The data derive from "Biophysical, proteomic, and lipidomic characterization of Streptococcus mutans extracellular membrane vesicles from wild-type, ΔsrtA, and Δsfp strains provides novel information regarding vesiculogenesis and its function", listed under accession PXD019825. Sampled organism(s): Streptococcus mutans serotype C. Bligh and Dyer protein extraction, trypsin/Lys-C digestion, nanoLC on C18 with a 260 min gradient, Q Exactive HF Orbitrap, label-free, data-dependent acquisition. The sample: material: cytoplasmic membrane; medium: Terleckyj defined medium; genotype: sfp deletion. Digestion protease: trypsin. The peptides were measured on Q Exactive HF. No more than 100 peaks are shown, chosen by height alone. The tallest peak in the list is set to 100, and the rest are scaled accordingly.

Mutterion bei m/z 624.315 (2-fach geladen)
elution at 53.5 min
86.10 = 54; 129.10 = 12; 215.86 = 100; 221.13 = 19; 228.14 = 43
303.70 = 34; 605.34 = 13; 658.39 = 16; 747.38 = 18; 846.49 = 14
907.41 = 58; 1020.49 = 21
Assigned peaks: 747.38 y6; 907.41 y7 +C[+57.0215]; 1020.49 y8 +L; 228.14 b3 +AGV; 86.10 immonium L/I
ID: AGVLC[+57.0215]AQEMIR
Conf.: 90%
Alternative assignments: n/a
Modifications: carbamidomethylation on C5 | Elemental formula: C51H90N16O16S2 | Explained intensity: 48% | Protein: Sugar ABC transporter substrate-binding protein (IGS65_008810, A0AAX1K1Y3) | Neutral mass: 1246.615 Da | Residues the ladder does not order: A1-V3, A6-R11